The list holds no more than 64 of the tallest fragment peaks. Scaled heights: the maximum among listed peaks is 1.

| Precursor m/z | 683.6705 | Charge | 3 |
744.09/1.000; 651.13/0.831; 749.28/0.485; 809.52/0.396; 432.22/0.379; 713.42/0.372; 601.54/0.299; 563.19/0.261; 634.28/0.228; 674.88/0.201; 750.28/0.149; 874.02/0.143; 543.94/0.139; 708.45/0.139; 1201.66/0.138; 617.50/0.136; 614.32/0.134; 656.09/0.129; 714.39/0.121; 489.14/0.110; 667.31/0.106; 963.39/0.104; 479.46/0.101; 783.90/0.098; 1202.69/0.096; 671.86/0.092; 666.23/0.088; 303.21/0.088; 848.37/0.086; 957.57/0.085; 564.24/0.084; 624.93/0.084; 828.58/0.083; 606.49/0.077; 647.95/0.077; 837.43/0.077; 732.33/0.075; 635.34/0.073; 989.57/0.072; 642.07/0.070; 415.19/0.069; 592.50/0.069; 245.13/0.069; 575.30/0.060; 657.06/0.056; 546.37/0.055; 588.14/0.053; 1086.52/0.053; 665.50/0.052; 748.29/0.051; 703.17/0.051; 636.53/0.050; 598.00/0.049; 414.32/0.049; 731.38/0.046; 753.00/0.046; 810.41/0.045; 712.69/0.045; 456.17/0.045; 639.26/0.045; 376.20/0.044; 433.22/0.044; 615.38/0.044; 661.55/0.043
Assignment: [TMT6plex]-ASLLVDEEDVDAMEQR - very strong, 99%
Precursor error: -1.9 ppm; Share of listed intensity explained: 72%; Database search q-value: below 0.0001; Species: Rattus norvegicus
Annotated peaks: {"y2": 303.21, "y3-NH3": 415.19, "y3": 432.22, "y3 iso1": 433.22, "b7 2+": 479.46, "b8 2+": 543.94, "y4": 563.19, "y4 iso1": 564.24, "b9 2+": 601.54, "b4": 614.32, "b4 iso1": 615.38, "y5": 634.28, "y5 iso1": 635.34, "b10 2+": 651.13, "b11 2+": 708.45, "b5": 713.42, "b5 iso1": 714.39, "y6-NH3": 732.33, "b12 2+": 744.09, "y6": 749.28, "y6 iso1": 750.28, "b13 2+": 809.52, "b6": 828.58, "y7": 848.37, "b14 2+": 874.02, "b7": 957.57, "y8": 963.39, "b8": 1086.52, "b9": 1201.66, "b9 iso1": 1202.69}

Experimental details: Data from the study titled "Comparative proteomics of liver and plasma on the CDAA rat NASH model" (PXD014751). This one is from Rattus norvegicus. Sample details: strain: Han Wistar (RjHan:WI); time: 12 weeks on diet; diet: CDAA and CSAA animals mixed in one TMT plex. Protease for the digest: trypsin. Measured on Orbitrap Fusion Lumos (CID). The fragment scans are low resolution (about ±0.5 m/z).